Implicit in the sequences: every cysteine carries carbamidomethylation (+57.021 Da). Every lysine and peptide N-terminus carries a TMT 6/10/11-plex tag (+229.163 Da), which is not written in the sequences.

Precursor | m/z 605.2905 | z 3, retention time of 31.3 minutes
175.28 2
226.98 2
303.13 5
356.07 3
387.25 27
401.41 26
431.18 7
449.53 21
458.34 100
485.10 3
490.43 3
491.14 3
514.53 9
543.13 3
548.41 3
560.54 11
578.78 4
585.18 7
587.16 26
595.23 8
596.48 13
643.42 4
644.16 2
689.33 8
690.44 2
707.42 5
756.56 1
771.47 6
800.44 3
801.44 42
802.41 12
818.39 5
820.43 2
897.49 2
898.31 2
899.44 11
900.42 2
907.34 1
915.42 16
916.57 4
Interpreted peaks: 303.13 y2 +QR, 431.18 y3 +Q, 689.33 y5 +EE, 818.39 y6 +E, 915.42 y7 +P, 458.34 y7(2+), 899.44 b5, 820.43 b11(2+), 800.44 y6-H2O, 801.44 b5-H3PO4, 514.53 b7-H3PO4(2+), 578.78 b8-H3PO4(2+), 643.42 b9-H3PO4(2+), 707.42 b10-H3PO4(2+), 771.47 b11-H3PO4(2+), 401.41 b5-H3PO4(2+) or y6-NH3(2+), 690.44 y5 M+1, 802.41 b5-H3PO4 M+1, 900.42 b5 M+1, 916.57 y7 M+1
Peptide call: FLES[+79.9663]LPEEEQQR 99%
Mods: phosphorylation on S4
Chemical formula: C73[13C]4H122N18[15N]O29P
Calculated mass: 1812.8498 Da
Mass error: -0.1 ppm
Share of listed intensity explained: 66%
Bond coverage: 6 of 11
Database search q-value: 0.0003
Protein match: Nucleolar transcription factor 1 (UBTF, P17480)
Protein positions: 361-372
Taxon: Homo sapiens

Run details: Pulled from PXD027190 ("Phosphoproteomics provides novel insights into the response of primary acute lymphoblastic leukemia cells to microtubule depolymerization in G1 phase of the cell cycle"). Organism of origin: Homo sapiens. Proteolysis was carried out with trypsin. Acquisition was done on Orbitrap Fusion Lumos. Fragment masses are of low resolution, good to about 0.5 m/z.